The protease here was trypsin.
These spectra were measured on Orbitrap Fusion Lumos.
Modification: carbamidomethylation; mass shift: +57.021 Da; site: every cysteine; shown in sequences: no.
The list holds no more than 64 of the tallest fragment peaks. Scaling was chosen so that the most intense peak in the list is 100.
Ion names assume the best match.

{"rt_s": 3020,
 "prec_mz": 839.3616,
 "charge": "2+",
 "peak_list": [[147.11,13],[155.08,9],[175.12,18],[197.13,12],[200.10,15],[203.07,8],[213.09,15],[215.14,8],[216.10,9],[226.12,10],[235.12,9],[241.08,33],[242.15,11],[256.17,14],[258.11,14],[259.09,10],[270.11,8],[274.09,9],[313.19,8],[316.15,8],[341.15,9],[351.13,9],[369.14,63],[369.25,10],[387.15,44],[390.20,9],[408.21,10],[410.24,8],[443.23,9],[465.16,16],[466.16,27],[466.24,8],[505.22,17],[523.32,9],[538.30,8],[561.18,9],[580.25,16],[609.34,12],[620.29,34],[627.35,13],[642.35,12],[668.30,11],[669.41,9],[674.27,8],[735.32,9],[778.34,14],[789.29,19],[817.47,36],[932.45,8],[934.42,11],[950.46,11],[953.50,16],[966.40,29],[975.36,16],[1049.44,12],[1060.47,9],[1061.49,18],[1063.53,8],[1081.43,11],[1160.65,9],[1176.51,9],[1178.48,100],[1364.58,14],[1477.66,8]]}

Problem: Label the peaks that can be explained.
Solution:
  147.11 y1
  390.20 y4
  505.22 y5
  778.34 y7
  966.40 y9
  1081.43 y10
  1178.48 y11
  259.09 b2
  387.15 b3
  241.08 b2-H2O
  369.14 b3-H2O
  270.11 int PDG
  561.18 int PDGMC
  674.27 int PDGMCI

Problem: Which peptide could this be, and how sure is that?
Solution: EEQIPDGMCIDADGK (high)

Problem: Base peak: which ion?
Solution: Peak at m/z 1178.48, assigned y11: the last 11 residues (PDGMCIDADGK), charge 1+.

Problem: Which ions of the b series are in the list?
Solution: b2 and b3.

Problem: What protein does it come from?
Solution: Regucalcin (RGN, A0A6J2E2Z7), residues 207 to 221.